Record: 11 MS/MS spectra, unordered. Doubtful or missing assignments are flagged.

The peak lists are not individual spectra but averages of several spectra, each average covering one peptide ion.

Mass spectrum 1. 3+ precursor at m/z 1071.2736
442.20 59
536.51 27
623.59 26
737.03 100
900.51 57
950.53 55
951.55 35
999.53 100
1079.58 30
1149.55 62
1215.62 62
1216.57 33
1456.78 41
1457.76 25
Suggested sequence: SEAPEPTRPAIPILLAVGAIHQHLIQNGLR
Chance of being right: 60%
Competing matches: something unlisted (40%)
Identified fragments: 950.53: y8 | 1215.62: y10 | 1456.78: y13 | 900.51: y25³⁺ | 1149.55: b11 | 623.59: b12²⁺ | 737.03: b14²⁺ | 442.20: y4-NH3 | 1079.58: y20-H2O²⁺ | 999.53: b20²⁺ or y28³⁺ | 951.55: y8+i | 1216.57: y10+i | 1457.76: y13+i

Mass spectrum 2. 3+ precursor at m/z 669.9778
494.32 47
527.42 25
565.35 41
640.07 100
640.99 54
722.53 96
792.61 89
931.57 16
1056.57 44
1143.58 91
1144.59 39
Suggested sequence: RLQDSQHSESQFASEMK
Chance of being right: 90%
Competing matches: -
Matched intensity: 72%
Identified fragments: 494.32: y4 | 565.35: y5 | 1056.57: y9 | 1143.58: y10 | 722.53: b12²⁺ | 931.57: b16²⁺ | 792.61: b14-H2O²⁺ | 1144.59: y10+i

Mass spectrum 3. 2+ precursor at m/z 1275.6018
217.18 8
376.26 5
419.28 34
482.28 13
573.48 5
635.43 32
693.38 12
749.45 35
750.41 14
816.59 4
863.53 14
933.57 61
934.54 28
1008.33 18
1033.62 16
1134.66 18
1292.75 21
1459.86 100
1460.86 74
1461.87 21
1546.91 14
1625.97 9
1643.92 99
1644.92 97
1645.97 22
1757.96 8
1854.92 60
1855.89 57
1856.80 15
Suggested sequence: TLM[+15.9949]SSC[+57.0215]PNPSPASATVALDGGTPFR
Chance of being right: 90%
Competing matches: -
Matched intensity: 78%
Identified fragments: 419.28: y3 | 749.45: y7 | 933.57: y9 | 1459.86: y15 | 1546.91: y16 | 1643.92: y17 | 1757.96: y18 | 1854.92: y19 | 1008.33: y20²⁺ | 1625.97: y17-H2O | 750.41: y7+i | 934.54: y9+i | 1460.86: y15+i | 1644.92: y17+i | 1855.89: y19+i

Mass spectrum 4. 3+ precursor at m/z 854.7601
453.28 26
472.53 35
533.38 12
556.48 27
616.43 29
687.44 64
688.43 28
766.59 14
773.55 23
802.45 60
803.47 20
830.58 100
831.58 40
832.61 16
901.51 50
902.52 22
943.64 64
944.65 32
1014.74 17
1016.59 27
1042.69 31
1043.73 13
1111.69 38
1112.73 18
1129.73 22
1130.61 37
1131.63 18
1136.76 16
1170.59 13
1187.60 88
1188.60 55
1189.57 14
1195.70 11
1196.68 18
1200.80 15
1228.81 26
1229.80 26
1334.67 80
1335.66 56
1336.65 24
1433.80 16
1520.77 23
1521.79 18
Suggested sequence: RVVITGM[+15.9949]GLVSVFGNDVDAYYDR
Chance of being right: 99%
Competing matches: -
Matched intensity: 83%
Identified fragments: 453.28: y3 | 616.43: y4 | 687.44: y5 | 802.45: y6 | 901.51: y7 | 1016.59: y8 | 1130.61: y9 | 1187.60: y10 | 1334.67: y11 | 1433.80: y12 | 1520.77: y13 | 773.55: b7 | 830.58: b8 | 943.64: b9 | 472.53: b9²⁺ | 1042.69: b10 | 1129.73: b11 | 1228.81: b12 | 1170.59: y10-NH3 | 1111.69: b11-H2O | 556.48: b11-H2O²⁺ | 1014.74: a10 | 803.47: y6+i | 902.52: y7+i | 944.65: b9+i | 1043.73: b10+i | 1112.73: b11-H2O+i | 1131.63: y9+i | 1188.60: y10+i | 1335.66: y11+i | 1521.79: y13+i

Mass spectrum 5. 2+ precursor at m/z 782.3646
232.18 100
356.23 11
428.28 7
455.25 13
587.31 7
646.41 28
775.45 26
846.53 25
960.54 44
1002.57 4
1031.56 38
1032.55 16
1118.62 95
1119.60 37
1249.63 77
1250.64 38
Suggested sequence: SGAVMSANAELWN[+0.9840]GR
Chance of being right: 99%
Competing matches: -
Matched intensity: 95%
Identified fragments: 232.18: y2 | 646.41: y5 | 775.45: y6 | 846.53: y7 | 960.54: y8 | 1031.56: y9 | 1118.62: y10 | 1249.63: y11 | 428.28: b5-H2O | 587.31: b7-NH3 | 1032.55: y9+i | 1119.60: y10+i | 1250.64: y11+i

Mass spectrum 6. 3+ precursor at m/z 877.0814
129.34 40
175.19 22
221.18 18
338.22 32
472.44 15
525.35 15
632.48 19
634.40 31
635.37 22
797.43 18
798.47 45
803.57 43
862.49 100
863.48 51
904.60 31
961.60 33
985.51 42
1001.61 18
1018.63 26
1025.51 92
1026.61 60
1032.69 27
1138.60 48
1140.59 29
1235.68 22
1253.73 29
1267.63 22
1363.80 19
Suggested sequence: RGSADM[+15.9949]LDYLQETDNTISLDDIK
Chance of being right: 90%
Competing matches: -
Matched intensity: 59%
Identified fragments: 803.57: y7 | 904.60: y8 | 1018.63: y9 | 1363.80: y12 | 634.40: b6 | 862.49: b8 | 1025.51: b9 | 1138.60: b10 | 472.44: y4-H2O | 1001.61: y9-NH3 | 797.43: b14-H2O²⁺ | 961.60: b17-H2O²⁺ | 129.34: a1 or y1-H2O | 1026.61: b9+i

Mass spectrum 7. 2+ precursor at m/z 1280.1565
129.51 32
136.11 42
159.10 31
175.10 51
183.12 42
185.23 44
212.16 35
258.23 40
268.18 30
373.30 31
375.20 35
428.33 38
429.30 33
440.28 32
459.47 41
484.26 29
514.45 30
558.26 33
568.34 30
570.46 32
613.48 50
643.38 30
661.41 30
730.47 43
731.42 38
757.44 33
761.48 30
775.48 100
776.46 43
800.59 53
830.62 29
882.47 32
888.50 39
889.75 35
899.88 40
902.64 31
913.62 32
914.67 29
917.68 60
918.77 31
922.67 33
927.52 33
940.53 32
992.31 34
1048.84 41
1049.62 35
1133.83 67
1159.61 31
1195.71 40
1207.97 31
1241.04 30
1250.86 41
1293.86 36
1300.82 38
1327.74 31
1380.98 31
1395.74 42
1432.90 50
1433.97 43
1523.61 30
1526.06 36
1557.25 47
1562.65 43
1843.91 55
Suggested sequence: VEFNIISGTSMSC[+57.0215]PHVSGLAALLR
Chance of being right: 90%
Competing matches: -
Matched intensity: 18%
Identified fragments: 175.10: y1 | 800.59: y8 | 899.88: y9 | 1133.83: y11 | 1293.86: y12 | 1380.98: y13 | 1843.91: y18 | 922.67: y18²⁺ | 1048.84: b10 | 1523.61: b14

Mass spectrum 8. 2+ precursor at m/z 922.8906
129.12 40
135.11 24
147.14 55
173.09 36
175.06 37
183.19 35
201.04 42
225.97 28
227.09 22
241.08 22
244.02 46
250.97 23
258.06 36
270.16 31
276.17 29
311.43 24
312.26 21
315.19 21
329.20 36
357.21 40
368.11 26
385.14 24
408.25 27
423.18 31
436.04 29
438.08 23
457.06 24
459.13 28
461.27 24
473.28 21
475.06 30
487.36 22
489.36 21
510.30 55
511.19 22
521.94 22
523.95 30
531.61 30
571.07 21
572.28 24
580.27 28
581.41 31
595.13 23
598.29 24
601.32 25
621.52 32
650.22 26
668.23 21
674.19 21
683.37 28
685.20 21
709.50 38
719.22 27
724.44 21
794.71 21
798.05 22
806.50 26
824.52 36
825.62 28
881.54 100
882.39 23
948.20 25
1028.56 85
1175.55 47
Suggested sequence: SIS[+79.9663]SSQFFGDQASFEK
Chance of being right: 80%
Competing matches: S[+79.9663]ISSSQFFGDQASFEK (10%); SISS[+79.9663]SQFFGDQASFEK (5%)
Identified fragments for the first candidate: 147.14: y1 | 276.17: y2 | 423.18: y3 | 510.30: y4 | 581.41: y5 | 709.50: y6 | 824.52: y7 | 881.54: y8 | 1028.56: y9 | 1175.55: y10 | 201.04: b2 | 368.11: b3 | 129.12: y1-H2O | 806.50: y7-H2O | 183.19: b2-H2O | 270.16: b3-H3PO4 | 357.21: b4-H3PO4 | 572.28: b6-H3PO4 | 719.22: b7-H3PO4 | 173.09: a2 | 511.19: y4+i | 882.39: y8+i

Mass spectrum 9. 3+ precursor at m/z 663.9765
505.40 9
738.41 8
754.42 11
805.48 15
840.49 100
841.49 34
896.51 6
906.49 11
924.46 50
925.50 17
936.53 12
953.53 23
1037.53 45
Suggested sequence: TPDSHEAGELLSTYEGQR
Chance of being right: 90%
Competing matches: -
Matched intensity: 86%
Identified fragments: 840.49: y7 | 953.53: y8 | 896.51: y16²⁺ | 738.41: b7 | 924.46: b9 | 1037.53: b10 | 906.49: b9-H2O | 841.49: y7+i | 925.50: b9+i

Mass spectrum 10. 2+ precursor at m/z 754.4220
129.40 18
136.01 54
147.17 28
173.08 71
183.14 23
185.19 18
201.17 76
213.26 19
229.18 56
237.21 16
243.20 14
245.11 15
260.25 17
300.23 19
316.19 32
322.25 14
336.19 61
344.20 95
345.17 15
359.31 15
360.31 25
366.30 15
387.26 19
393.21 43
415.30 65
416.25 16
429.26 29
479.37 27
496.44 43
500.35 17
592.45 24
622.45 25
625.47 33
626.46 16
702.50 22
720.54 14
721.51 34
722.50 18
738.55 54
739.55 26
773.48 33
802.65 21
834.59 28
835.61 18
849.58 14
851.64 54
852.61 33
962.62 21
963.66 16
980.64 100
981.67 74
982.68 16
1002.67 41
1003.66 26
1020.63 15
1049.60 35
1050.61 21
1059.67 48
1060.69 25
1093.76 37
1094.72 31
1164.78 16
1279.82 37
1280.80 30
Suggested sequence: VEDAIEILEHVLK
Chance of being right: 99%
Competing matches: -
Matched intensity: 56%
Identified fragments: 147.17: y1 | 260.25: y2 | 359.31: y3 | 496.44: y4 | 625.47: y5 | 738.55: y6 | 851.64: y7 | 980.64: y8 | 1093.76: y9 | 1164.78: y10 | 1279.82: y11 | 229.18: b2 | 344.20: b3 | 415.30: b4 | 243.20: y2-NH3 | 479.37: y4-NH3 | 720.54: y6-H2O | 834.59: y7-NH3 | 962.62: y8-H2O | 201.17: a2 | 316.19: a3 | 387.26: a4 | 500.35: a5 | 416.25: b4+i | 626.46: y5+i | 739.55: y6+i | 835.61: y7-NH3+i | 852.61: y7+i | 981.67: y8+i | 1094.72: y9+i | 1280.80: y11+i

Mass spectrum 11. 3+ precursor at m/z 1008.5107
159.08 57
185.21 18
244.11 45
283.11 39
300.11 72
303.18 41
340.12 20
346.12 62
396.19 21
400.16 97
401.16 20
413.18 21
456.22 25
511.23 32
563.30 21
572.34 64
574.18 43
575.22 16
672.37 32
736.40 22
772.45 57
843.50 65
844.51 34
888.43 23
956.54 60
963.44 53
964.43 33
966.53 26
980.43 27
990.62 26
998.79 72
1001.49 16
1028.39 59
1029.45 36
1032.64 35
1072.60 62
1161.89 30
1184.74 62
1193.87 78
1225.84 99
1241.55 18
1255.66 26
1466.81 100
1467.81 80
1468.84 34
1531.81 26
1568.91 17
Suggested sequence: SENENPPLM[+15.9949]PAIM[+15.9949]TPGGALDLATVLLGNR
Chance of being right: 90%
Competing matches: -
Matched intensity: 49%
Identified fragments: 346.12: y3 | 572.34: y5 | 772.45: y7 | 843.50: y8 | 956.54: y9 | 1184.74: y11 | 1255.66: y12 | 1466.81: y15 | 998.79: y20²⁺ | 1225.84: y24²⁺ | 574.18: b5 | 1028.39: b9 | 563.30: b10²⁺ | 303.18: a3 | 575.22: b5+i | 844.51: y8+i | 1029.45: b9+i | 1467.81: y15+i

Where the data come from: Taxonomy: Zea mays. Acquired with HCD fragmentation. Fragment m/z values are accurate only to about 0.5.